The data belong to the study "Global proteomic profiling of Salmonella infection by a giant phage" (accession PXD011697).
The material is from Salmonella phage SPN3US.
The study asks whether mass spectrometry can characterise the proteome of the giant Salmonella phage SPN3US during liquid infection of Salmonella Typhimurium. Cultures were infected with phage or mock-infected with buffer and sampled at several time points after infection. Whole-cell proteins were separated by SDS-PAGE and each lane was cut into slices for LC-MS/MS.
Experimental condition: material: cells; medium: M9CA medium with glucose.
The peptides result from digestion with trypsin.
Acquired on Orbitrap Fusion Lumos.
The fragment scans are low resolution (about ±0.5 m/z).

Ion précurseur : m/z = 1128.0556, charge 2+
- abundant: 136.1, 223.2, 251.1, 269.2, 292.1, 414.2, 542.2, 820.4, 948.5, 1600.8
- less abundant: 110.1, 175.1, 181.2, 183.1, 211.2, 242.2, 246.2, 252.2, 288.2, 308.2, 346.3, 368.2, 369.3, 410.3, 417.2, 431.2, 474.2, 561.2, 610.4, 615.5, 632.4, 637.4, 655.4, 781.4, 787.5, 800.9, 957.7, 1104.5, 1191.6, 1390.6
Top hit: SYYQLPIAQSGVQSTASQGNR
Conf.: 99%
Calculated mass: 2254.0978 Da
Bond coverage: 14 of 20
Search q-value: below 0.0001
Observed mass: 2254.097 Da
Order taken from the database: S1-Y2, P6-I7, A8-Q9, G11-V12, S14-T15, G19-N20
Fragment annotation: Y immonium at 136.1 | b2 at 251.1 | b3 at 414.2 | b4 at 542.2 | y9 at 948.5 | a2 at 223.2 | y16 at 1600.8 | y8 at 820.4 | y12 at 1191.6 | b5 at 655.4 | y3 at 346.3 | y5 at 561.2 | y11 at 1104.5 | y1 at 175.1 | y4 at 474.2 | y6 at 632.4 | b5-H2O at 637.4 | y14 at 1390.6 | y16++ at 800.9